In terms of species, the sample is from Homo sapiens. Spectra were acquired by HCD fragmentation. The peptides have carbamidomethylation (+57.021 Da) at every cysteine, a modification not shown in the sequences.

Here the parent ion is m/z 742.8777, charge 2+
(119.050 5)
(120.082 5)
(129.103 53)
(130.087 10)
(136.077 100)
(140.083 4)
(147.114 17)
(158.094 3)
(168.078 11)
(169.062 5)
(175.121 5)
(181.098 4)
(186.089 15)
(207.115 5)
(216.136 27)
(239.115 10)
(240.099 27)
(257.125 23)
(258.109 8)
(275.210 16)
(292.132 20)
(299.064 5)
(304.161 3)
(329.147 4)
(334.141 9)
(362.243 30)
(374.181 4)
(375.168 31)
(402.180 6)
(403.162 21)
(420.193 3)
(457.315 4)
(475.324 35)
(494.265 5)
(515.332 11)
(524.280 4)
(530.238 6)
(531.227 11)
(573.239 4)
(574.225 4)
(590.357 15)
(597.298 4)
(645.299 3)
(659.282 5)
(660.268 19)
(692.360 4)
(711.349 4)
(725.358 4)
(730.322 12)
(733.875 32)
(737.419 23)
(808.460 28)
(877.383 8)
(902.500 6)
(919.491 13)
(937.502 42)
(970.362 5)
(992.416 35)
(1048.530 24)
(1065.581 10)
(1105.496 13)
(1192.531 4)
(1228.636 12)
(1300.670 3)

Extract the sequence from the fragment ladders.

At charge 2+, a precursor m/z of 742.8777 gives a neutral mass of 1483.741 Da.

y ions read from the C-terminal end; the starting point is water plus a proton (19.018):
y1 147.114: +128.096 = K
y2 275.210: +128.096 = K
y3 362.243: +87.033 = S
y4 475.324: +113.081 = L/I
y5 590.357: +115.033 = D
y6 737.419: +147.062 = F
y7 808.460: +71.041 = A
y8 937.502: +129.042 = E
y10 1228.636: +291.134 = a mass that would fit Q + Y
Between the last y ion and the whole peptide (MH+): 256.11 = a gap consistent with Q + Q

Take a proton (1.007) as the start and read the b series from the N-terminus:
b2 186.089: +185.082 = a mass that would fit A + N, or G + Q
b3 257.125: +71.036 = A
b4 420.193: +163.068 = Y

The complement of y 937.502 lies 128.06 from b 420.193: Q

These singly charged ions give only part of the sequence: (185.082 Da)AYQEAFDLSKK. Any L could be I.

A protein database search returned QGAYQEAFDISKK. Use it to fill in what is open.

QG accounts for the 185.082 gap (calc. 185.080).
Whole peptide: calculated 1483.731 Da, measured 1483.741.

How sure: 99%
Peak annotations:
- 147.114: y1
- 275.210: y2
- 362.243: y3
- 475.324: y4
- 590.357: y5
- 737.419: y6
- 808.460: y7
- 937.502: y8
- 1065.581: y9
- 1228.636: y10
- 186.089: b2
- 257.125: b3
- 420.193: b4
- 129.103: y1-18
- 130.087: y1-17
- 457.315: y4-18
- 919.491: y8-18
- 1048.530: y9-17
- 524.280: y9-18^2
- 168.078: b2-18
- 169.062: b2-17
- 239.115: b3-18
- 240.099: b3-17
- 402.180: b4-18
- 403.162: b4-17
- 530.238: b5-18
- 531.227: b5-17
- 659.282: b6-18
- 660.268: b6-17
- 730.322: b7-18
- 877.383: b8-18
- 992.416: b9-18
- 1105.496: b10-18
- 1192.531: b11-18
- 158.094: a2
- 733.875: parent-18^2
- 216.136: int(SK)
- 258.109: int(QE)
- 292.132: int(YQ)
- 329.147: int(QEA)
- 334.141: int(AFD)
- 120.082: immonium F
- 136.077: immonium Y